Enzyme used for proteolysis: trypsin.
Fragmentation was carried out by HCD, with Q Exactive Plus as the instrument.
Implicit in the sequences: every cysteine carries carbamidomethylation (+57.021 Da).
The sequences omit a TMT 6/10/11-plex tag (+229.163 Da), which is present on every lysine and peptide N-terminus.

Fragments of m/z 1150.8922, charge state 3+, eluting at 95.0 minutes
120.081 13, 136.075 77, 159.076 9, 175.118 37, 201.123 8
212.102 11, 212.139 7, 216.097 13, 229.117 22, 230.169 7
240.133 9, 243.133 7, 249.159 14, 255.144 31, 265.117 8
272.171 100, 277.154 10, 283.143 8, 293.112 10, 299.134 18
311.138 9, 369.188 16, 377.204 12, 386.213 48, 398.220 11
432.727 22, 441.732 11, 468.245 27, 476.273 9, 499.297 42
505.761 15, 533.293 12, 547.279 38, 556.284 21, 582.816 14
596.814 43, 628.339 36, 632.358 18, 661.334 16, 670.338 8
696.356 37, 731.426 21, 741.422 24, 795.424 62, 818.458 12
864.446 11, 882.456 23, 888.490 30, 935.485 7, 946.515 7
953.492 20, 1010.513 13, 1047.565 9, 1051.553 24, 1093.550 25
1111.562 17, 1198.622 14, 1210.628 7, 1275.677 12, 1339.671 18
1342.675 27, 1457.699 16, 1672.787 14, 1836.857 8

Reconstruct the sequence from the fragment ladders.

The precursor's neutral mass is 3449.655 Da, given m/z 1150.8922 and charge 3+.

With water plus a proton (19.018) as the starting point, the y ladder from the C-terminus reads:
y1 175.118: +156.100 = R
y2 272.171: +97.053 = P
y3 386.213: +114.042 = N
y4 499.297: +113.084 = L/I
y5 628.339: +129.042 = E
y6 741.422: +113.083 = L/I
y7 888.490: +147.068 = F
y8 1051.553: +163.063 = Y
y9 1198.622: +147.069 = F
y11 1342.675: +144.053 = maybe G + S; order not shown
y12 1457.699: +115.024 = D
y14 1672.787: +215.088 = maybe N + T, or Q + S; order not shown
From the last y ion up to MH+: 1777.88 = a gap, left open

Stepping through the b ions from the N-terminus, beginning from a proton (1.007):
b1 377.204: +376.197 = M(+15.99) with the terminal +229.16
b2 476.273: +99.069 = V
b3 533.293: +57.020 = G
b4 696.356: +163.063 = Y
b5 795.424: +99.068 = V
b6 882.456: +87.032 = S
b7 953.492: +71.036 = A
b8 1010.513: +57.021 = G
b9 1111.562: +101.049 = T
b10 1210.628: +99.066 = V
b11 1339.671: +129.043 = E

Given the precursor mass, the b ion at 1339.671 and the y ion at 1672.787 break bonds that are 439.21 apart: a gap, left open

From these steps alone: M[+15.9949]VGYVSAGTVE(439.21 Da)(215.088 Da)D(144.053 Da)FYFLELNPR. Any L could be I.

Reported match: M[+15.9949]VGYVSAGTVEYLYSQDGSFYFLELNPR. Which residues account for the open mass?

The gap of 439.21 is YLY, calculated 439.211.
The gap of 215.088 is SQ, calculated 215.091.
The gap of 144.053 is GS, calculated 144.053.
Peptide mass: 3449.669 Da (calculated).

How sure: 99%
What each peak is: 120.081: Imm-F | 136.075: Imm-Y | 159.076: int(SA) | 175.118: y1+ | 201.123: int(TV) | 212.102: int(NP) | 216.097: int(SQ) | 229.117: int(VE) | 230.169: whole tag | 243.133: int(LE) | 249.159: int(YL-CO) | 255.144: y2-NH3+ | 265.117: int(EY-CO) | 272.171: y2+ | 277.154: int(YL) | 283.143: int(FY-CO) | 293.112: int(EY) | 311.138: int(FY) | 369.188: y3-NH3+ | 377.204: b1+ | 386.213: y3+ | 476.273: b2+ | 499.297: y4+ | 533.293: b3+ | 628.339: y5+ | 632.358: b4-CH4SO+ | 696.356: b4+ | 731.426: b5-CH4SO+ | 741.422: y6+ | 795.424: b5+ | 818.458: b6-CH4SO+ | 864.446: b6-H2O+ | 882.456: b6+ | 888.490: y7+ | 935.485: b7-H2O+ | 946.515: b8-CH4SO+ | 953.492: b7+ | 1010.513: b8+ | 1047.565: b9-CH4SO+ | 1051.553: y8+ | 1093.550: b9-H2O+ | 1111.562: b9+ | 1198.622: y9+ | 1210.628: b10+ | 1275.677: b11-CH4SO+ | 1339.671: b11+ | 1342.675: y11+ | 1457.699: y12+ | 1672.787: y14+